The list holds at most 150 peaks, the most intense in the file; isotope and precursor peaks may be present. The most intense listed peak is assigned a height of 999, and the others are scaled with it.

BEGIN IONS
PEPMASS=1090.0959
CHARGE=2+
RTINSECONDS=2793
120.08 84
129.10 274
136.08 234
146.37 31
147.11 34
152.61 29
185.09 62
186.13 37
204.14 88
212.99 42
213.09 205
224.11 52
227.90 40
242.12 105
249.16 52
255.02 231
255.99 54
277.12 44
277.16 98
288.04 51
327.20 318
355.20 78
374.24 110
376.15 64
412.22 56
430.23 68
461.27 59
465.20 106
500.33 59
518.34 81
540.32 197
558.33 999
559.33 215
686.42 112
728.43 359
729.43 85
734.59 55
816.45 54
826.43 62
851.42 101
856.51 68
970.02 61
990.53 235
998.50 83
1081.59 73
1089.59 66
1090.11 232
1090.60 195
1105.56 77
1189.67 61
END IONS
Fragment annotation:
147.11: y1
204.14: y2
374.24: y4
461.27: y5
558.33: y6
728.43: y8
990.53: y10
1105.56: y11
518.34: b4
1189.67: b10
129.10: y1-18
186.13: y2-18
540.32: y6-18
826.43: y9-17
500.33: b4-18
1081.59: precursor-17^2
1090.11: precursor^2
185.09: PS internal
224.11: PSG-18 internal
242.12: PSG internal
249.16: LY-28 internal
277.16: LY internal
355.20: GLPS internal
120.08: immonium F
136.08: immonium Y
559.33: y6 13C
729.43: y8 13C
1090.60: precursor^2 13C
Leading candidate: KLYLNSNKLDFDGLPSGIGK
P(correct): 0.90
Modified residues: none
Formula: C99H159N25O30
Precursor mass error: +4.0 ppm
Protein match: Protein flightless-1 homolog (FLII, Q13045)
Location: 296-315
Precursor neutral mass: 2178.177 Da
Residues whose order the peaks leave open: K1-L4, N5-L9, F11-D12, G13-L14, G17-I18

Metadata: The sample is from Homo sapiens. Digestion: trypsin. Peptides were fragmented with HCD.